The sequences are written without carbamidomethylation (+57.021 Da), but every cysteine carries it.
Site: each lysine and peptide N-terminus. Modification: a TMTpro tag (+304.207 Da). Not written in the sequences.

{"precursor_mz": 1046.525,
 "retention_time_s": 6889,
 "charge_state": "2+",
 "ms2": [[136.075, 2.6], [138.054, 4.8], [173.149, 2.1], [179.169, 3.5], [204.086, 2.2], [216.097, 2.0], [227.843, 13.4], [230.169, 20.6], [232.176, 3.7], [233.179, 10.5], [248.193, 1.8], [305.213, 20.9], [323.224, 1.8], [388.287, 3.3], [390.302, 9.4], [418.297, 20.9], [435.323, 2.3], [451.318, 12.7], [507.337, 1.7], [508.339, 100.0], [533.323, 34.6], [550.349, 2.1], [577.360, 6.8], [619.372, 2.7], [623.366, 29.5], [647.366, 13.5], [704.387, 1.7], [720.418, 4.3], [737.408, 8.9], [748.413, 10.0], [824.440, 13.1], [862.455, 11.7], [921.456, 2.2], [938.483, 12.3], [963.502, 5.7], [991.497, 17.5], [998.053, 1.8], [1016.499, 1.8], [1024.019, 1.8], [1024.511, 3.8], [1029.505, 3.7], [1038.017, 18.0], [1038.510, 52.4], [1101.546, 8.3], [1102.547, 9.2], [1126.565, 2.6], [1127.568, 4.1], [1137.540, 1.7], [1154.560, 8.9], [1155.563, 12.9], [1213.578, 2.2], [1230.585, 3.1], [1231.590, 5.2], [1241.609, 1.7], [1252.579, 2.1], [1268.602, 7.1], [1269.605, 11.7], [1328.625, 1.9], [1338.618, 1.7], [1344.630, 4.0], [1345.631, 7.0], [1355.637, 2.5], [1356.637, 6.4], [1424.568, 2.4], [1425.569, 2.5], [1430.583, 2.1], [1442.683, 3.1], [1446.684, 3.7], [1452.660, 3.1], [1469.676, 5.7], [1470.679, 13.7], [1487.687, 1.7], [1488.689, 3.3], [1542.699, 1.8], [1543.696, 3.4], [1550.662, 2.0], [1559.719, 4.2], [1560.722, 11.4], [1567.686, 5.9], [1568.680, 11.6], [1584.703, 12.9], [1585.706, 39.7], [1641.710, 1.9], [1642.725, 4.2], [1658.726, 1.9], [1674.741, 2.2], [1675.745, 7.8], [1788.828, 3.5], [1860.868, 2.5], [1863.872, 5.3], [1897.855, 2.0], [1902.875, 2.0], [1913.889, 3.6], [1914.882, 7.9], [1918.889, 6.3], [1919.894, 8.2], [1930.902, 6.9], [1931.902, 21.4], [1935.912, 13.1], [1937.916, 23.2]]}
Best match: LDNTNEYNSNDGK
Confidence in the match: firm
PTMs: only the fixed ones
Formula: C75[13C]14H140N20[15N]4O33
Explained intensity: 51%
Cleavages seen: 12 of 12
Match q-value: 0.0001
Species: Homo sapiens
Observed mass: 2091.035 Da
Interpreted peaks:
imm(Y): 136.075
internal-NT: 216.097
cleaved tag: 305.213
a1: 390.302
b1: 418.297
y1: 451.318
y2: 508.339
b2: 533.323
a3: 619.372
y3: 623.366
b3: 647.366
a4: 720.418
y4: 737.408
b4: 748.413
y5: 824.440
b5: 862.455
y6-NH3: 921.456
y6: 938.483
a6: 963.502
b6: 991.497
precursor-NH3²⁺: 1038.017
y7: 1101.546
y7 isotope: 1102.547
a7: 1126.565
b7-NH3: 1137.540
b7: 1154.560
y8: 1230.585
b8: 1268.602
b9-NH3: 1338.618
y9: 1344.630
b9: 1355.637
b10-NH3: 1452.660
b10: 1469.676
y11-NH3: 1542.699
y11: 1559.719
b11-NH3: 1567.686
b11: 1584.703
b12: 1641.710
y12: 1674.741

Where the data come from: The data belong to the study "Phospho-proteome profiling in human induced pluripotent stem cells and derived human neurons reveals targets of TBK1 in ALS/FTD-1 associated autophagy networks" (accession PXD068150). The sample analysed here came from Homo sapiens. Conditions of this sample: method: TMTpro 18-plex, Orbitrap HCD MS2. Proteolysis was carried out with trypsin. Tandem mass spectra were obtained by HCD.